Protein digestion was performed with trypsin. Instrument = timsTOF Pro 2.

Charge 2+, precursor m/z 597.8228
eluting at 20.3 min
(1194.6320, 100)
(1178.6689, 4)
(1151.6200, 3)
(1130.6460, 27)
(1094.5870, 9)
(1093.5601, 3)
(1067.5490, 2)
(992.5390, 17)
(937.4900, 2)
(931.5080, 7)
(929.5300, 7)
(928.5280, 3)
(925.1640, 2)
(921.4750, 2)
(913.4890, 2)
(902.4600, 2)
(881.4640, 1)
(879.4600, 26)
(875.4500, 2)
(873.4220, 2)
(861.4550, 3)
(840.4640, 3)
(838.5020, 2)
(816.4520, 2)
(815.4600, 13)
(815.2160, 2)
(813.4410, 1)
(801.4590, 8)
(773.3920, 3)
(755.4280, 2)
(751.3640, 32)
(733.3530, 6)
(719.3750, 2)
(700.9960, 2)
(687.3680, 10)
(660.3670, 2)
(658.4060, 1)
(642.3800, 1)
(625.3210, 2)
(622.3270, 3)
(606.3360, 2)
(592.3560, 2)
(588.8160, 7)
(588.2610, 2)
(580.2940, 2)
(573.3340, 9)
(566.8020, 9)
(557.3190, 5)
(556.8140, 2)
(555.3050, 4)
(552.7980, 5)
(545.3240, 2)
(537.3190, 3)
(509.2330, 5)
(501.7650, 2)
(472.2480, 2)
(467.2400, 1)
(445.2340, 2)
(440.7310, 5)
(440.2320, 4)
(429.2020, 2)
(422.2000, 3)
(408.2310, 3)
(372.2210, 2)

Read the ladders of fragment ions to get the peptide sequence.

For precursor m/z 597.8228 and charge 2+: neutral mass 1193.631 Da.

y ladder (C-terminus first), start = water + proton (19.018):
y(n) 422.2000: +403.1822 = a gap that this step does not resolve
y(n) 509.2330: +87.0330 = S
y(n) 622.3270: +113.0940 = L/I
y(n) 751.3640: +129.0370 = E
y(n) 879.4600: +128.0960 = K
y(n) 992.5390: +113.0790 = L/I
Gap from the last y ion to MH+: 202.10 = perhaps T + T

Combined: [202.10]LKELS[403.1822]. These steps give only the mass of each gap. Mass does not tell L from I, so L stands for either.

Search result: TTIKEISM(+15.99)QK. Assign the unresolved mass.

TT accounts for the 202.10 gap (calc. 202.095).
M(+15.99)QK accounts for the 403.1822 gap (calc. 403.189).
Calculated mass 1193.633 Da; observed 1193.631 Da.

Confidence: very strong
Annotation:
m/z 408.2310: y7-64(2+)
m/z 422.2000: y3
m/z 440.2320: y7(2+)
m/z 509.2330: y4
m/z 545.3240: a5
m/z 555.3050: b5-18
m/z 573.3340: b5
m/z 588.8160: p-18(2+)
m/z 622.3270: y5
m/z 687.3680: y6-64
m/z 733.3530: y6-18
m/z 751.3640: y6
m/z 755.4280: b7-18
m/z 815.4600: y7-64
m/z 861.4550: y7-18
m/z 879.4600: y7
m/z 902.4600: b8-18
m/z 992.5390: y8
m/z 1194.6320: p